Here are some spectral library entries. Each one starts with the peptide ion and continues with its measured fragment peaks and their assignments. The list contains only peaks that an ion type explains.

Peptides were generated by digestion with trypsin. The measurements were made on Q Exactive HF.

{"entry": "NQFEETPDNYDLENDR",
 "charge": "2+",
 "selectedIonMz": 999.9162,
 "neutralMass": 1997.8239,
 "peak_mz": [120.08,136.08,158.09,171.11,175.12,185.09,199.11,213.09,226.08,243.11,249.12,276.13,277.12,290.15,373.15,387.17,388.15,390.18,404.19,406.16,502.20,519.21,533.23,605.22,646.31,744.32,761.34,924.41,1021.41,1038.44,1153.47,1250.53,1351.57,1480.61,1481.60,1609.65,1756.71],
 "int": [417,79,69,89,577,142,57,120,580,1000,139,55,216,62,145,77,75,456,226,160,56,109,136,98,685,68,153,81,75,394,94,890,211,145,146,179,139],
 "label": ["immonium F","immonium Y","y1-17","TP-28 internal","y1","PD-28 internal","TP internal","PD internal","b2-17","b2","FE-28 internal","QF internal","FE internal","y2","b3-17","y3-17","FEE-18 internal","b3","y3","FEE internal","b4-17","b4","y4","PDNYD internal","y5","y6-17","y6","y7","y8-17","y8","y9","y10","y11","y12","y12 iso1","y13","y14"]}
Posterior probability: 0.99